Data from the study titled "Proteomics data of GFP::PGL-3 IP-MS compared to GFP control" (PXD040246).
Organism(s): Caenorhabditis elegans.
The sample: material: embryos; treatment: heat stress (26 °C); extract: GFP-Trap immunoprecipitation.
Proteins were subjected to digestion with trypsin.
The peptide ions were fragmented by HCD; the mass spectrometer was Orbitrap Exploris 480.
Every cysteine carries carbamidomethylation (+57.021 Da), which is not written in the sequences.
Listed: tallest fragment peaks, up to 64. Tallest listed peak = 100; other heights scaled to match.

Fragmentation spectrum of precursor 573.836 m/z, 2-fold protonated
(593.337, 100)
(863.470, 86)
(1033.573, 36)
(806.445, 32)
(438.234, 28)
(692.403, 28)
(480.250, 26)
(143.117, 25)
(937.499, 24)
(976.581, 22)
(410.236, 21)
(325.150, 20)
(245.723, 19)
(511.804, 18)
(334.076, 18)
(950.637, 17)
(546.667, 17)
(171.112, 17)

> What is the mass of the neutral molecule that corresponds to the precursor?
1145.657 Da, obtained as 2 × (m/z − 1.00728).

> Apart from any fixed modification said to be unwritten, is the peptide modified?
Negative.

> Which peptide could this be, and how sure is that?
LGLGNVLGTFR
Chance of being right: 99%

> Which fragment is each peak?
143.117 is a2 | 171.112 is b2 | 438.234 is b5-NH3 | 480.250 is y4 | 593.337 is y5 | 692.403 is y6 | 806.445 is y7 | 863.470 is y8 | 1033.573 is y10

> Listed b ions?
b2.

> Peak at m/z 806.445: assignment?
The peak at m/z 806.445 is assigned to y7, which represents the last 7 residues (NVLGTFR), charge 1+.

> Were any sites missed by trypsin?
Zero.